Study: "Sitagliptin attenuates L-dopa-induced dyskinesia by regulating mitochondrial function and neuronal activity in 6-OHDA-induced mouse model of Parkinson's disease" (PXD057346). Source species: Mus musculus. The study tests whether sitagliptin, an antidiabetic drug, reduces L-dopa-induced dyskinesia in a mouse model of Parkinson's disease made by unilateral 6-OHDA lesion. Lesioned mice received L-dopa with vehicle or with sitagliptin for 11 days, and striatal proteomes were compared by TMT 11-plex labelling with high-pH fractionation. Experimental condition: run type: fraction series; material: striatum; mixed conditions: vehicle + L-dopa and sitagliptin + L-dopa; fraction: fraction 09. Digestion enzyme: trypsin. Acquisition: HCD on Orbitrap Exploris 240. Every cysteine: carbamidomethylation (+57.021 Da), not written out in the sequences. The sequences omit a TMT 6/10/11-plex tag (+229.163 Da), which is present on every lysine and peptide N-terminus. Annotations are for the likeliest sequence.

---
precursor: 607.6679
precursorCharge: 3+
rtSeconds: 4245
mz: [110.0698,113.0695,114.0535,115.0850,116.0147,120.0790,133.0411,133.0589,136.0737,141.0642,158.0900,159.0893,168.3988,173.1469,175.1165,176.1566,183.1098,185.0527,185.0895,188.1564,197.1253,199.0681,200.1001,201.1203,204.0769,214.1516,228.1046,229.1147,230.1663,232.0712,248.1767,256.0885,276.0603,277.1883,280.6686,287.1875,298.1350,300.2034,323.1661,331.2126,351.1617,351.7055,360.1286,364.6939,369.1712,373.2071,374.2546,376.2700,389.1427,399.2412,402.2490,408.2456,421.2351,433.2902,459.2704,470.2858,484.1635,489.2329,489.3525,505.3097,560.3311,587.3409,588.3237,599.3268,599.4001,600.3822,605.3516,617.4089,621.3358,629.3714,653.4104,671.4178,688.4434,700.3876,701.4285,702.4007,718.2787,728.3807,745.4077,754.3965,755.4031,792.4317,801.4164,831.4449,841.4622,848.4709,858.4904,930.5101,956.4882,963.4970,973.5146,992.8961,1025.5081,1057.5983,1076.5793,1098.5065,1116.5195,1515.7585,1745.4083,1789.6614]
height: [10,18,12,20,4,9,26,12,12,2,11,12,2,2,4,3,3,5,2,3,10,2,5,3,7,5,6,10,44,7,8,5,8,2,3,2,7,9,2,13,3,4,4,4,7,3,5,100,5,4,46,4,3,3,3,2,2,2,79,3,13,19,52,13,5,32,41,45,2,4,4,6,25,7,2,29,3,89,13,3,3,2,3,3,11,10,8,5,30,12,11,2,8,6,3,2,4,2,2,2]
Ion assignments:
- y1, 376.2700
- b4-NH3, 728.3807
- y2, 489.3525
- b3, 588.3237
- b2, 402.2490
- y3, 617.4089
- intact tag, 230.1663
- y3-NH3, 600.3822
- b6-NH3, 956.4882
- C(cam) immonium, 133.0411
- y4, 688.4434
- b4, 745.4077
- b1, 331.2126
- a3, 560.3311
- W immonium, 159.0893
- y6, 963.4970
- b5-NH3, 841.4622
- b6, 973.5146
- int(LD), 229.1147
- y5, 848.4709
- b5, 858.4904
- int(DC), 276.0603
- int(CA-CO), 204.0769
- int(CA), 232.0712
- y4-NH3, 671.4178
- a2, 374.2546
- int(LDC), 389.1427
- y3-H2O, 599.4001
- int(AQ), 200.1001
- b4-NH3²⁺, 364.6939
- int(CAQ), 360.1286
- b7-NH3, 1116.5195
- int(LD-CO), 201.1203
- b4²⁺, 373.2071
- y7, 1076.5793
- y5-NH3, 831.4449
- b5-NH3²⁺, 421.2351
Top candidate: TAWR[+0.9840]LDCAQLK (strong, 90%)
Elemental formula: C75[13C]8H135N19[15N]2O22S; Calculated monoisotopic mass: 1820.0020 Da; Intensity explained: 65%; Cleavages seen: 10 of 10; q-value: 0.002; From protein: 2',3'-cyclic-nucleotide 3'-phosphodiesterase (Cnp, P16330); Precursor neutral mass: 1819.982 Da; Residues whose order the peaks leave open: none